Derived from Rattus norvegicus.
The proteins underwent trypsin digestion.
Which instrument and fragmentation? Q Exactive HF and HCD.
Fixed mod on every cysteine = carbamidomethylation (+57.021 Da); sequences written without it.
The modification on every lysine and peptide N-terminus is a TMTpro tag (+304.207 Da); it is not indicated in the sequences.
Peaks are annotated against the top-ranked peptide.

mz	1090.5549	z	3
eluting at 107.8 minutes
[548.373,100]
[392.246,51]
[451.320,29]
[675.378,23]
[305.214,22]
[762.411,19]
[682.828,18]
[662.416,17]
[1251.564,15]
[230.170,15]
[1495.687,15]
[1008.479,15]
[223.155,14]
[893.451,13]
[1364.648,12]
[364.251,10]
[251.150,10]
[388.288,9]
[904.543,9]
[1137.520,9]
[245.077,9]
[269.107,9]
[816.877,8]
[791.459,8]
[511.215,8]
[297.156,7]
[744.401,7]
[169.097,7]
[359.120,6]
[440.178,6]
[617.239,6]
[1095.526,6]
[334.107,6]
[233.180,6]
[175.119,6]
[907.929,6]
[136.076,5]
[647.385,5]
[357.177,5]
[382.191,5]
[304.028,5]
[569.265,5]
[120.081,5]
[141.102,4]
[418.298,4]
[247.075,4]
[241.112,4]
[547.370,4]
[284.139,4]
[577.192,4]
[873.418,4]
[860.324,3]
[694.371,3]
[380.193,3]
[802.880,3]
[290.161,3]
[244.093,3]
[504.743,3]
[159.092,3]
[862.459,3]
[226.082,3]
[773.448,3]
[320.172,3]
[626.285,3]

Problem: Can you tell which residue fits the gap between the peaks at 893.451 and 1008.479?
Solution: A residue mass of 115.027, that of aspartate (D), matches the observed gap of 115.028.

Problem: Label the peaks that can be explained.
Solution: 136.08 = immonium Y | 159.09 = immonium W | 223.16 = internal-HI-CO | 226.08 = internal-EN-H2O | 241.11 = internal-MH-CO | 244.09 = internal-EN | 245.08 = internal-DE | 247.08 = internal-MD | 251.15 = internal-HI | 269.11 = internal-MH | 284.14 = internal-PW | 305.21 = whole tag | 334.11 = internal-SMD | 357.18 = internal-ENL | 359.12 = internal-DEN | 364.25 = a1 | 382.19 = internal-LMH | 392.25 = b1 | 451.32 = y1 | 548.37 = y2 | 617.24 = internal-PWSMD | 647.39 = a3 | 662.42 = y3 | 675.38 = b3 | 744.40 = b4-H2O | 762.41 = b4 | 773.45 = y4-H2O | 791.46 = y4 | 816.88 = b11 2+ | 873.42 = b12 2+ | 893.45 = b5 | 904.54 = y5 | 907.93 = b13-H2O 2+ | 1008.48 = b6 | 1137.52 = b7 | 1251.56 = b8 | 1364.65 = b9 | 1495.69 = b10

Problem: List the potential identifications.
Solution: SPWSMDENLMHISYEAGILENPK (confidence 99%)

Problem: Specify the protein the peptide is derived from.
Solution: Argininosuccinate synthase (Ass1, P09034), residues 177 to 199.